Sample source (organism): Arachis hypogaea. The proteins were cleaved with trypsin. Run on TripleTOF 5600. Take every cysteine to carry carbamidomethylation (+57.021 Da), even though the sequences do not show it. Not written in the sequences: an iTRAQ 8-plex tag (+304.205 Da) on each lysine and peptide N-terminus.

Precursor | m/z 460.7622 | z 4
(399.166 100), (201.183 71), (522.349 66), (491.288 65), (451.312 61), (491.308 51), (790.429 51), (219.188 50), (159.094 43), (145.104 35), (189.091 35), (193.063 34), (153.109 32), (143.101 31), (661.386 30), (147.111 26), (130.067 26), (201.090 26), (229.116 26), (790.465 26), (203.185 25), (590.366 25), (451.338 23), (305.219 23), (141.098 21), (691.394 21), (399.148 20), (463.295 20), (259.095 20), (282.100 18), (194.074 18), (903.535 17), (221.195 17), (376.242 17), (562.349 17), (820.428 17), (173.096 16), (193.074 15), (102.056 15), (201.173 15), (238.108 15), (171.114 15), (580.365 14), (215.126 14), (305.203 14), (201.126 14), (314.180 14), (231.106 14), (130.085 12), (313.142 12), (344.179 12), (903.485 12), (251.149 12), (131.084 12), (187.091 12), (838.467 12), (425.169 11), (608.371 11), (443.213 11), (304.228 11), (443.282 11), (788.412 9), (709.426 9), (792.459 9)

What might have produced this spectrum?
WVAEIVEEEK
Confidence in the match: 99%

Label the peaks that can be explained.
{"491.288": "b1", "451.312": "y1", "790.429": "b4", "159.094": "imm W", "661.386": "b3", "590.366": "b2", "691.394": "y3-H2O", "463.295": "a1", "903.535": "b5", "562.349": "y2-H2O", "820.428": "y4-H2O", "580.365": "y2"}

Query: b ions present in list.
b1, b2, b3, b4 and b5.

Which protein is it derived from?
BAG domain-containing protein (Ahy_B03g067376, A0A445A6Q1), residues 155 to 164; the same sequence is also encoded elsewhere (other genes: 1).

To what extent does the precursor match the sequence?
Error -2.3 ppm vs. calculated m/z 460.7633.

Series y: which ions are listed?
y1 and y2.